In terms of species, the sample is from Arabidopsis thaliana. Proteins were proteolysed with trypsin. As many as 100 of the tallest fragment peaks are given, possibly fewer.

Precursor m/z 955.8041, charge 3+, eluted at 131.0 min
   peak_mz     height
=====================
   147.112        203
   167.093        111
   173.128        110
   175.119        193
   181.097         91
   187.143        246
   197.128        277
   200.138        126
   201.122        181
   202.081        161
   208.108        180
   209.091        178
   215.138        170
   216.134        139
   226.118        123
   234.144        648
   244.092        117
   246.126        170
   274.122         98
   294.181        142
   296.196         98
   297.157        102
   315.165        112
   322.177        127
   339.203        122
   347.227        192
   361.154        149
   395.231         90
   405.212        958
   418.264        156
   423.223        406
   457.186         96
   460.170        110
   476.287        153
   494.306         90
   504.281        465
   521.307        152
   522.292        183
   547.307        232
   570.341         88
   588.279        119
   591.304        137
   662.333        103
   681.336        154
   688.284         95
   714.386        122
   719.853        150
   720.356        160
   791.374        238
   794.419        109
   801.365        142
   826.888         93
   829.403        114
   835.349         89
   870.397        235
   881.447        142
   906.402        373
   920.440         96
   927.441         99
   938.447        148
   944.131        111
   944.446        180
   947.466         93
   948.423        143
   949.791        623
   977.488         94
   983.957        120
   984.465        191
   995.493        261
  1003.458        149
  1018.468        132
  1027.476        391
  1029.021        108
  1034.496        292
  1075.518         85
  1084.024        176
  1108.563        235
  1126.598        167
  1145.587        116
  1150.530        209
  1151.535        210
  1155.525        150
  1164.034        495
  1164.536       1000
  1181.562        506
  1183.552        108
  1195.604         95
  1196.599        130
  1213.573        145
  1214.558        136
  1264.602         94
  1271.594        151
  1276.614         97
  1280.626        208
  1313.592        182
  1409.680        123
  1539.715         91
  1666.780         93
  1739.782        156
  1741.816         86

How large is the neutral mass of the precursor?
In daltons, 2864.390, from (m/z − 1.00728) × 3.

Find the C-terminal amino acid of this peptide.
Lysine, K.

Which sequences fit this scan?
QPLTVC(cam)LSNLSNEEVFKDEDEALSK (prob. 99%)

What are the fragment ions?
m/z 147.112: y1
m/z 187.143: int(LT-CO)
m/z 197.128: int(LT-H2O)
m/z 201.122: y4-NH3^2
m/z 202.081: int(SN)
m/z 208.108: b2-H2O
m/z 209.091: b2-NH3
m/z 215.138: int(LT)
m/z 216.134: y2-H2O
m/z 226.118: b2
m/z 234.144: y2
m/z 244.092: int(NE)
m/z 246.126: int(C(cam)L-CO)
m/z 274.122: int(C(cam)L)
m/z 297.157: int(LSN-H2O)
m/z 315.165: int(LSN)
m/z 322.177: b3-NH3
m/z 339.203: b3
m/z 347.227: y3
m/z 361.154: int(TVC(cam))
m/z 418.264: y4
m/z 423.223: b4-NH3
m/z 504.281: int(EVFK)
m/z 521.307: b5-H2O
m/z 522.292: b5-NH3
m/z 547.307: y5
m/z 662.333: y6
m/z 681.336: b6-H2O
m/z 791.374: y7
m/z 794.419: b7-H2O
m/z 826.888: y14^2
m/z 870.397: y15^2
m/z 881.447: b8-H2O
m/z 906.402: y8
m/z 949.791: precursor-H2O^3
m/z 983.957: y17^2
m/z 984.465: y17^2 isotope
m/z 995.493: b9-H2O
m/z 1018.468: y18-H2O^2
m/z 1027.476: y18^2
m/z 1034.496: y9
m/z 1084.024: y19^2
m/z 1126.598: b10
m/z 1151.535: b20-NH3^2
m/z 1155.525: y20-NH3^2
m/z 1164.034: y20^2
m/z 1164.536: y10-NH3
m/z 1181.562: y10
m/z 1195.604: b11-H2O
m/z 1196.599: b11-NH3
m/z 1213.573: y21^2
m/z 1280.626: y11
m/z 1409.680: y12
m/z 1739.782: y15

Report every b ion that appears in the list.
b2, b3 and b10.